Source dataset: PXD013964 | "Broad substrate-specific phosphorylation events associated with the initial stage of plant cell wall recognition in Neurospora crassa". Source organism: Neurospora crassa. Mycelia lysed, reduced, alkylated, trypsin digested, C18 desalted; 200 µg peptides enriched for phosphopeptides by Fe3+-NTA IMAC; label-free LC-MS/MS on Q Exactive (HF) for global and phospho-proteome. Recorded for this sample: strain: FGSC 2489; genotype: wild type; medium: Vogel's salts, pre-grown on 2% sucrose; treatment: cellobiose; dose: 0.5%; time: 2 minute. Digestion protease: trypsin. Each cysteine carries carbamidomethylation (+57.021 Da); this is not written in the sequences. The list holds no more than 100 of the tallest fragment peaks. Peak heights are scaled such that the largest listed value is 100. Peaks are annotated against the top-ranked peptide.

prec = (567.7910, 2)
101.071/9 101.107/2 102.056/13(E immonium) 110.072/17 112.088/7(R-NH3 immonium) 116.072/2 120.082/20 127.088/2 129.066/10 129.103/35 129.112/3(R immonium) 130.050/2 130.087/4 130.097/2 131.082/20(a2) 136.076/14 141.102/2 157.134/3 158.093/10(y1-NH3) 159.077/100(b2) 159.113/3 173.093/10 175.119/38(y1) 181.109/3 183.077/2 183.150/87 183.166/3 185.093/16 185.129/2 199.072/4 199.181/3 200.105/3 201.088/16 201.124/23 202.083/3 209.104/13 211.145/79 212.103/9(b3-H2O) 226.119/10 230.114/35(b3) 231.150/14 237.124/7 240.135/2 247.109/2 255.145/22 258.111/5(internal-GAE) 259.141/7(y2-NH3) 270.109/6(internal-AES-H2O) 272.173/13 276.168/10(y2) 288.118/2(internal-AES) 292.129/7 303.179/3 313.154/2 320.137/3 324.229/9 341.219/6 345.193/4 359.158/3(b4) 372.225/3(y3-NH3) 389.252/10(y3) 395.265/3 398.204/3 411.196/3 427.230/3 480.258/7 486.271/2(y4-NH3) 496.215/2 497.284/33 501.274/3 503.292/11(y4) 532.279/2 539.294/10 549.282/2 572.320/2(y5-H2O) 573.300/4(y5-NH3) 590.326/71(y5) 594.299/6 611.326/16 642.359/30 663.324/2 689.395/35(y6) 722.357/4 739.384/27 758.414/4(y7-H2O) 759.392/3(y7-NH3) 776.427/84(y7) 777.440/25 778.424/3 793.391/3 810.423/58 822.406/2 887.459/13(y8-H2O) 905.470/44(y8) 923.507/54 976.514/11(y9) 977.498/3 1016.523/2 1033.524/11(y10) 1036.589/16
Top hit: TGAESVSNLTR (almost certain, 99%)
Chemical formula: C45H79N15O19 | Error: -0.2 ppm | Intensity explained: 41% | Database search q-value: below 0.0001 | Protein's organism: Neurospora crassa | Observed mass: 1133.567 Da